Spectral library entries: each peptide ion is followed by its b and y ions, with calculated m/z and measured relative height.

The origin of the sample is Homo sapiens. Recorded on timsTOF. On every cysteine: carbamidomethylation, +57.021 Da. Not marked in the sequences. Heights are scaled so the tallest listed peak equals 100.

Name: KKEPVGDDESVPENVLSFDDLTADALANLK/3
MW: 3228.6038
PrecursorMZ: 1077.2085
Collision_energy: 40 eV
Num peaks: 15
629.398 74 y(6)
705.841 100 b(13)++
744.425 63 y(7)
747.378 60 y(14)++
754.409 39 b(7)
803.920 95 y(15)++
812.397 75 b(15)++
815.462 74 y(8)
912.455 56 b(17)++
916.510 22 y(9)
985.989 56 b(18)++
1023.523 50 y(19)++
1184.579 32 b(11)
1208.082 56 b(22)++
1281.632 44 b(12)

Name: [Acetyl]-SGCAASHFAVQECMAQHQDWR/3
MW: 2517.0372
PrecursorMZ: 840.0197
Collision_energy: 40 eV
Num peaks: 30
361.198 100 y(2)
371.175 68 y(5)++
418.139 19 b(4)
435.204 27 y(6)++
476.225 26 y(3)
515.724 49 b(10)++
604.284 32 y(4)
616.258 29 y(9)++
680.780 39 y(10)++
724.290 24 b(13)++
741.343 49 y(5)
744.809 30 y(11)++
794.343 47 y(12)++
829.862 44 y(13)++
869.401 39 y(6)
889.358 45 b(16)++
903.396 46 y(14)++
931.373 4 b(9)
940.438 33 y(7)
957.888 23 b(17)++
971.925 23 y(15)++
1015.441 33 y(16)++
1030.441 25 b(10)
1050.960 78 y(17)++
1071.479 12 y(8)
1079.430 36 b(19)++
1086.479 27 y(18)++
1166.494 32 y(19)++
1195.005 32 y(20)++
1360.552 23 y(10)

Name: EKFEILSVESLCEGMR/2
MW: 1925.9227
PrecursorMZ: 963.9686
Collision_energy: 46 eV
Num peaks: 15
405.213 29 b(3)
492.223 66 y(4)
534.256 96 b(4)
647.340 53 b(5)
760.424 100 b(6)
765.338 9 y(6)
847.456 51 b(7)
852.370 43 y(7)
981.413 53 y(8)
1075.567 62 b(9)
1080.481 30 y(9)
1162.599 34 b(10)
1167.513 27 y(10)
1280.597 35 y(11)
1435.714 9 b(12)

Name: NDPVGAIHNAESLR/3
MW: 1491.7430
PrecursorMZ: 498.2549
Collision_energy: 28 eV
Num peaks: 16
288.203 49 y(2)
375.235 41 y(3)
413.712 90 y(7)++
470.254 37 y(8)++
504.278 26 y(4)
505.773 66 y(9)++
534.283 100 y(10)++
575.315 25 y(5)
583.817 39 y(11)++
632.344 45 y(12)++
689.358 54 y(6)
689.857 47 y(13)++
826.417 33 y(7)
939.501 15 y(8)
1067.559 35 y(10)
1166.628 16 y(11)

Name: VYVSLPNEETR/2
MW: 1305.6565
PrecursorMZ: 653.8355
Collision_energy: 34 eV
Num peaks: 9
263.139 58 b(2)
362.207 46 b(3)
449.239 35 b(4)
534.252 60 y(4)
745.348 100 y(6)
773.419 34 b(7)
945.464 77 y(8)
1044.532 21 y(9)
1207.595 36 y(10)

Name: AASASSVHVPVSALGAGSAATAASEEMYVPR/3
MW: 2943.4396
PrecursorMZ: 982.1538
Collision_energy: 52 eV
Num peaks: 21
272.172 67 y(2)
371.240 95 y(3)
547.285 81 b(12)++
582.804 84 b(13)++
665.344 36 y(5)
667.857 100 b(15)++
711.342 22 b(8)
810.410 71 b(9)
846.439 48 b(20)++
923.429 36 y(7)
926.449 79 y(19)++
1010.461 78 y(8)
1011.516 57 b(24)++
1081.498 41 y(9)
1152.535 51 y(10)
1253.583 38 y(11)
1277.685 44 b(14)
1324.620 44 y(12)
1395.657 26 y(13)
1405.743 62 b(16)
1667.769 28 y(17)

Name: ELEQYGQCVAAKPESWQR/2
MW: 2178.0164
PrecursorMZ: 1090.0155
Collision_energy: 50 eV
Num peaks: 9
489.257 100 y(3)
576.289 27 y(4)
720.320 48 b(6)
802.384 44 y(6)
930.479 20 y(7)
1001.516 53 y(8)
1072.553 26 y(9)
1178.515 18 b(10)
1331.652 67 y(11)